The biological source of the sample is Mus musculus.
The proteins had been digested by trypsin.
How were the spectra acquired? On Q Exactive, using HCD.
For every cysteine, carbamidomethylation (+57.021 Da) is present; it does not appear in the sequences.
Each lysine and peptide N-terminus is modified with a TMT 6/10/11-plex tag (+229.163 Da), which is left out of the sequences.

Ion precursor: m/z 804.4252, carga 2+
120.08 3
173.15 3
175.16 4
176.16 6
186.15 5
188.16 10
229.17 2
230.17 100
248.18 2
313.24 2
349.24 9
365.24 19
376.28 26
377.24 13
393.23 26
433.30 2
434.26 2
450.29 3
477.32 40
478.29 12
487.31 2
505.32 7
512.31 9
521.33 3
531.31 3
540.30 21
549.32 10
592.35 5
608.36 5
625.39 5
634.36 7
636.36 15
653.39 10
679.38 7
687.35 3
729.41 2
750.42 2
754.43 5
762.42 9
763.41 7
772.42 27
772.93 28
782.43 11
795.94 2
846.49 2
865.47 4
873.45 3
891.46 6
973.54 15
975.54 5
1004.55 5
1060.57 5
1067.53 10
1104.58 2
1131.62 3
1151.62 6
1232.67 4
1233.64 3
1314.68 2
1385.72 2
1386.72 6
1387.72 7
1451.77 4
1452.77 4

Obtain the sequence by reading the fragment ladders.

The precursor at m/z 804.4252, charge 2+, has a neutral mass of 1606.836 Da.

From the C-terminus, the y series, with water plus one proton (19.018) as its origin:
y1 376.28: +357.26 = K(+229.16)
y2 477.32: +101.04 = T
y3 592.35: +115.03 = D
y4 679.38: +87.03 = S
From the final y ion to the whole peptide (MH+): 928.46 = unidentified residues

b ions in order from the N-terminus, measured from a proton (1.007):
b1 393.23: +392.22 = Y with the terminal +229.16
b2 540.30: +147.07 = F
b3 653.39: +113.09 = L/I
b4 782.43: +129.04 = E

Across the two ladders, b 782.43 to the complement of y 679.38: 147.04 = M(+15.99)

Answer: the peptide is YFLEM[+15.9949]SDTK, with calculated mass 1606.832 Da. Caveat: nothing in these steps tells L from I.

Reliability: 99%
Matched peaks: 230.17 is cleaved tag, 477.32 is y2, 772.93 is prec-CH4SO²⁺ iso1, 772.42 is prec-CH4SO²⁺, 376.28 is y1, 393.23 is b1, 540.30 is b2, 365.24 is a1, 782.43 is b4, 1067.53 is b7-CH4SO, 653.39 is b3, 762.42 is y5-CH4SO, 512.31 is a2, 679.38 is y4, 891.46 is y6-CH4SO, 1151.62 is y8-CH4SO, 625.39 is a3, 1004.55 is y7-CH4SO, 592.35 is y3, 754.43 is a4, 865.47 is b5-CH4SO, 120.08 is F immonium
Looks chimeric with: FTASPLEEEK [z=2] - 478.29 is b2, 505.32 is y2, 549.32 is b3, 634.36 is y3, 636.36 is b4, 846.49 is b6, 973.54 is y6, 975.54 is b7, 1060.57 is y7, 1104.58 is b8